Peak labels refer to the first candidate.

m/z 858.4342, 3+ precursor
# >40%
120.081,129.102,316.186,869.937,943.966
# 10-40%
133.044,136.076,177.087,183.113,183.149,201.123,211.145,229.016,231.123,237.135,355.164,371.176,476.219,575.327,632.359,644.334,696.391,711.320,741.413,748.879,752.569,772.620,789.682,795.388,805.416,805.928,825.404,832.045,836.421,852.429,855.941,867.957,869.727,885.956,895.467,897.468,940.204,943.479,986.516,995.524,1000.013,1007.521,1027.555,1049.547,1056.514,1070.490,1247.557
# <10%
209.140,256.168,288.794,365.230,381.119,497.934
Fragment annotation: imm. F = 120.081, b15^2 = 869.937, y3 = 316.186, b16^2 = 943.479, b14^2 = 805.416, b17^2 = 1000.013, y4 = 476.219, b13^2 = 748.879, b18^2 = 1049.547, y2-18 = 201.123, imm. C(cam) = 133.044, p-18^3 = 852.429, int. C(+57.02)PL = 371.176
Rank 1: KTEEPPRDFDPALLEFLVC(+57.02)PLS (90%)
PTMs: carbamidomethylation on C19
Theoretical neutral mass: 2572.2883 Da
Mass error: -2.9 ppm
Backbone bonds with an ion: 7 of 21
Source protein: Protein preY, mitochondrial (PYURF, Q96I23)
Observed mass: 2572.281 Da
Residues whose order the peaks leave open: K1-L13, P20-S22

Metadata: The sample comes from Homo sapiens. Sample conditions: material: frontal cortex; clinical group: Alzheimer's disease. The proteins were cleaved with Lys-N. Fragmentation was carried out by HCD, with Orbitrap Eclipse as the instrument.